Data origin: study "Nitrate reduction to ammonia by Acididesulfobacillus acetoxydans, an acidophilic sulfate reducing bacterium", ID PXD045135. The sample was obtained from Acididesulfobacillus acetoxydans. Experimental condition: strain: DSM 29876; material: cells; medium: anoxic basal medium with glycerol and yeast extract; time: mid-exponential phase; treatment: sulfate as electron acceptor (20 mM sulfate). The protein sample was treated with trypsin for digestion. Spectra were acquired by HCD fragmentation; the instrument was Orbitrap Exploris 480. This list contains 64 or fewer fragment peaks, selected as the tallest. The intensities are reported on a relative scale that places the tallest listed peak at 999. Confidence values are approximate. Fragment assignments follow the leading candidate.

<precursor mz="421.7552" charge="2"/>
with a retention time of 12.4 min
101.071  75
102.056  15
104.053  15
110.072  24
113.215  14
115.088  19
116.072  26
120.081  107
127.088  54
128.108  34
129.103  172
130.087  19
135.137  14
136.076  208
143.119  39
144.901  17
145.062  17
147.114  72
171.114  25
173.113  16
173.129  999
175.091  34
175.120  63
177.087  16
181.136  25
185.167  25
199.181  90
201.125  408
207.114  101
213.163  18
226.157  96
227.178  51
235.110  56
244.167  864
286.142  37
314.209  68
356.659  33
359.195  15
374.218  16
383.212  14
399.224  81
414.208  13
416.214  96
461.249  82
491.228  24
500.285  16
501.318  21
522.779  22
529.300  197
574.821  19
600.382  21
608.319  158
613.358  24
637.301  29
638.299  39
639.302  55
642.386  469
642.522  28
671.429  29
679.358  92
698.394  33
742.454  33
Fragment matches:
* 147.114 = y1 +K
* 244.167 = y2 +P
* 359.195 = y3 +D
* 416.214 = y4 +G
* 529.300 = y5 +I
* 642.386 = y6 +I
* 201.125 = b2 +TV
* 314.209 = b3 +I
* 129.103 = y1-18
* 130.087 = y1-17
* 226.157 = y2-18
* 173.129 = a2
* 143.119 = internal IG-28
* 171.114 = internal IG
* 185.167 = internal VI-28
* 199.181 = internal II-28
* 213.163 = internal VI
* 227.178 = internal II
* 286.142 = internal IGD
* 399.224 = internal IIGD
Candidate: TVIIGDPK
Posterior probability: 0.99
PTMs: none | Molecular formula: C38H67N9O12 | Calculated monoisotopic mass: 841.4909 Da | Precursor error: +5.8 ppm | Explained intensity: 69% | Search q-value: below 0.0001 | Protein match: Glutamate/leucine/phenylalanine/valine dehydrogenase signature (DEACI_0616, A0A8S0X3C6) | Position in protein: 89-96 | Observed mass: 841.496 Da